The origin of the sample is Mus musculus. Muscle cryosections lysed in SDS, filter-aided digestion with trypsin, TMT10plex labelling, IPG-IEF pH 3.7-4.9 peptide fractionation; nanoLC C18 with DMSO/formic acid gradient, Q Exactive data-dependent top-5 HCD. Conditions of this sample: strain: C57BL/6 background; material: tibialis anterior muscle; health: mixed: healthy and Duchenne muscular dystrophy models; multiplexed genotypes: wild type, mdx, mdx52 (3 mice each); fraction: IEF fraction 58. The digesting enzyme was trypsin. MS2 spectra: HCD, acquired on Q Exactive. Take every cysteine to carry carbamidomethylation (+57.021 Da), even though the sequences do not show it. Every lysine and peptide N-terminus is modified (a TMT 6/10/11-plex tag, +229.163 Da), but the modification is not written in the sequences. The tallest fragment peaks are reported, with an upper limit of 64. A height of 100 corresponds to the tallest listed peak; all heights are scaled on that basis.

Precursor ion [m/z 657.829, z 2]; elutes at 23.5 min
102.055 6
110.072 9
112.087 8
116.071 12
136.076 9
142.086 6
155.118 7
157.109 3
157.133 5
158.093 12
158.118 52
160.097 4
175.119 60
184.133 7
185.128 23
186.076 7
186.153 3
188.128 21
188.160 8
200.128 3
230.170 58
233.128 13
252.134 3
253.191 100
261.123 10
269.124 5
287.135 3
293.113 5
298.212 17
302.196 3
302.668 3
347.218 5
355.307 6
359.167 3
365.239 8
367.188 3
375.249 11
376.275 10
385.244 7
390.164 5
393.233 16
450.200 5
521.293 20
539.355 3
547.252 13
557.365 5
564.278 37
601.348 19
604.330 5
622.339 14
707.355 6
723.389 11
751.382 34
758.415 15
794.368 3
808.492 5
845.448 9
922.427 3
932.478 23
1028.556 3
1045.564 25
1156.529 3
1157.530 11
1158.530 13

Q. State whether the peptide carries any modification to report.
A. No modifications to list.

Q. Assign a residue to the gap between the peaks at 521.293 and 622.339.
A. For a gap of 101.046, the match is threonine (T), with residue mass 101.048.

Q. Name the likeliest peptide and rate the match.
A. YQTEPYER
Est. probability: 0.99

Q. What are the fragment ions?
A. 102.055 -> E immonium; 112.087 -> R-17 immonium; 136.076 -> Y immonium; 157.109 -> y(1)-18; 158.093 -> y(1)-17; 175.119 -> y(1); 230.170 -> intact tag; 287.135 -> y(2)-17; 365.239 -> a(1); 390.164 -> EPY internal; 393.233 -> b(1); 450.200 -> y(3)-17; 521.293 -> b(2); 547.252 -> y(4)-17; 564.278 -> y(4); 604.330 -> b(3)-18; 622.339 -> b(3); 723.389 -> a(4); 751.382 -> b(4); 794.368 -> y(6); 922.427 -> y(7)

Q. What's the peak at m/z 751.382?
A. m/z: 751.382 | Ion: b(4) | Description: the first 4 residues (YQTE), charge 1+

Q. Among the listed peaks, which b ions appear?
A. b1, b2, b3 and b4.

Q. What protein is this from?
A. Peptidyl-prolyl cis-trans isomerase-like 4 (Ppil4, Q9CXG3), residues 461 to 468.

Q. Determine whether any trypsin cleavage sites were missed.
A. Zero missed sites.